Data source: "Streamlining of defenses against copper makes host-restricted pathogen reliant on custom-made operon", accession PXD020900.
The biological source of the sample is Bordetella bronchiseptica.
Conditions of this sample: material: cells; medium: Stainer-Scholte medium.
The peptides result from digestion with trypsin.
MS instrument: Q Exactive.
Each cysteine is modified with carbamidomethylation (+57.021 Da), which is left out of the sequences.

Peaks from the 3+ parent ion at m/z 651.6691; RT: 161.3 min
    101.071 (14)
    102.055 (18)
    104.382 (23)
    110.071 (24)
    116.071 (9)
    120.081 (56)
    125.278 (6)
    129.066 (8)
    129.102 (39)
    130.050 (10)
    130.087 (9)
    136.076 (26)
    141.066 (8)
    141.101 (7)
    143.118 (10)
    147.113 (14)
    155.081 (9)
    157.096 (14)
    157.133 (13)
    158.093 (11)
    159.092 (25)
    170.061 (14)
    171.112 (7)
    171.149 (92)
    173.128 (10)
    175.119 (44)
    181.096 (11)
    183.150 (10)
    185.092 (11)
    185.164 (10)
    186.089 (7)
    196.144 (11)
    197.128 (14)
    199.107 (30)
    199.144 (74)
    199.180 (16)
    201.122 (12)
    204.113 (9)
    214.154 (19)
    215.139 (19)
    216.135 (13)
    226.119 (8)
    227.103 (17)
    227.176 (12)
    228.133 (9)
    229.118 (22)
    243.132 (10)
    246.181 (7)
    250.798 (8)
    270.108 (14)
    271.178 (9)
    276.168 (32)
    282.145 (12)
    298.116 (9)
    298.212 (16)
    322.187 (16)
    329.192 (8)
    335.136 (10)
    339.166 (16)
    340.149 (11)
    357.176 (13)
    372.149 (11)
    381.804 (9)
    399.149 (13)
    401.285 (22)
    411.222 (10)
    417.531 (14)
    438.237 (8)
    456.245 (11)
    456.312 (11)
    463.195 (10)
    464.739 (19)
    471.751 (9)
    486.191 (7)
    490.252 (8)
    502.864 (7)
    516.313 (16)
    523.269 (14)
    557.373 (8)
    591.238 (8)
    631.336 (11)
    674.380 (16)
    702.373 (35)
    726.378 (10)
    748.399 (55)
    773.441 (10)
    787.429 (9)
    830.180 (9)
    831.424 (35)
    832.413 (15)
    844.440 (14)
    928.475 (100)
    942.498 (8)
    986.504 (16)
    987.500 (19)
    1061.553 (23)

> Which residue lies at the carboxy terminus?
Arginine, R.

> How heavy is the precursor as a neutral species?
1951.985 Da [(m/z − 1.00728) × 3].

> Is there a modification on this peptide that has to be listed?
Negative.

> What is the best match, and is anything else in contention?
VVVEGANGPTTPEADDILR, probability 0.99

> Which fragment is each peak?
y8 (928.475), a2 (171.149), b2 (199.144), y1 (175.119), y7 (831.424), y6 (702.373), y3 (401.285), y8^2 (464.739), immonium E (102.055), y4 (516.313), b3 (298.212), internal VEGA (357.176), y1-17 (158.093), internal EGAN (372.149), y5 (631.336), b8 (726.378), y2-17 (271.178)

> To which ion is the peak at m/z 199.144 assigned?
The peak at m/z 199.144 is the ion b2, which here means the first 2 residues (VV), charge 1+.

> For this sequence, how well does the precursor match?
The expected m/z is 651.6690, making the error +0.2 ppm.

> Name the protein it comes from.
Glutamate dehydrogenase (gdhA, A0ABR4RHF3), residues 324 to 342.